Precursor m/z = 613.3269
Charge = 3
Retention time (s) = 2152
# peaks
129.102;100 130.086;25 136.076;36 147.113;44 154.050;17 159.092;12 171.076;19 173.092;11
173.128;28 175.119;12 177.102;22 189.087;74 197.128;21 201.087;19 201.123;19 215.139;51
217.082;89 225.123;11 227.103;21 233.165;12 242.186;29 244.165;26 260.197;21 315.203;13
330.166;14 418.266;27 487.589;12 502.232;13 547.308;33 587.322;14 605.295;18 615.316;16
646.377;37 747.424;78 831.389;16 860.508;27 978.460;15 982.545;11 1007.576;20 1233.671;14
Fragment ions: 129.102 = y1-H2O, 217.082 = b2, 747.424 = y7, 189.087 = a2, 215.139 = LT internal, 147.113 = y1, 646.377 = y6, 547.308 = y5, 242.186 = y2-H2O, 860.508 = y8, 418.266 = y4, 130.086 = y1-NH3, 197.128 = LT-H2O internal, 227.103 = PE internal, 260.197 = y2, 1007.576 = y9, 201.123 = y4-NH3 2+, 605.295 = b5, 831.389 = b7, 978.460 = b8, 1233.671 = y11, 330.166 = b3, 502.232 = KM[Oxidation]PE internal
Leading candidate: SEIKM[Oxidation]PEFLTVESALK
Confidence: 99%
Next best: -
Chemical formula: C82H136N18O27S
Error: +2.5 ppm
Bond coverage: 11 of 15
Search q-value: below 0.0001
Protein's organism: Aliivibrio salmonicida
Precursor neutral mass: 1836.959 Da

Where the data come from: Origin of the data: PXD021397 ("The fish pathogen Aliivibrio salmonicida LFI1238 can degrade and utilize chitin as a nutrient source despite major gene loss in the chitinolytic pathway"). Sample: Aliivibrio salmonicida LFI1238. Experimental condition: strain: LFI1238; medium: minimal medium with 1% beta-chitin as sole carbon source; time: mid-exponential phase. enzyme=trypsin. Instrument used: Q Exactive. Fragmentation used: HCD.